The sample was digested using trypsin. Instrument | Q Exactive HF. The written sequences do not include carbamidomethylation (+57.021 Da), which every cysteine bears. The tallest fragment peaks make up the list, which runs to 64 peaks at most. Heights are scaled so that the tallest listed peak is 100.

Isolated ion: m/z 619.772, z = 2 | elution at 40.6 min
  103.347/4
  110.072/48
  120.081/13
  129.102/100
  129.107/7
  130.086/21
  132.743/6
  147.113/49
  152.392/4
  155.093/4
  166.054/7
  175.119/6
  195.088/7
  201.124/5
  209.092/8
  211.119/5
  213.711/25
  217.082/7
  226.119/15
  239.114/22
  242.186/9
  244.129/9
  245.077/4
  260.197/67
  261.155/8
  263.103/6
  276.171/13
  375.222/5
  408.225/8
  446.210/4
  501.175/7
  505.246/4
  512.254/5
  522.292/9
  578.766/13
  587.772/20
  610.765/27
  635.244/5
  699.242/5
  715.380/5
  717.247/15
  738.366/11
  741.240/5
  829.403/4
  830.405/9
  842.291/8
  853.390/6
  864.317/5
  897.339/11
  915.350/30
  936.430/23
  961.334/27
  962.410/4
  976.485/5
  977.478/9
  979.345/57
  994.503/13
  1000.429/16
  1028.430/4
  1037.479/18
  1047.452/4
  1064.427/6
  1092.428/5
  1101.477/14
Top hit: HTM[Oxidation]DSEFDIK
ID confidence: firm, 99%
Theoretical neutral mass: 1237.5285 Da | Matched intensity: 73% | Bond coverage: 8 of 9 | Precursor neutral mass: 1237.529 Da
Ion assignments:
immonium H	110.072
immonium F	120.081
y1-H2O	129.102
y1-NH3	130.086
y1	147.113
a2	211.119
int. SE	217.082
b2	239.114
y2-H2O	242.186
y2	260.197
int. FD	263.103
y3	375.222
b4	501.175
y4	522.292
precursor-CH4SO²⁺	587.772
precursor-H2O²⁺	610.765
b6-H2O	699.242
b6	717.247
y6	738.366
y7	853.390
b7	864.317
b8-CH4SO	915.350
y8-CH4SO	936.430
b8-H2O	961.334
b8	979.345
y8	1000.429
b9-CH4SO	1028.430
y9-CH4SO	1037.479
a9	1064.427
b9	1092.428
y9	1101.477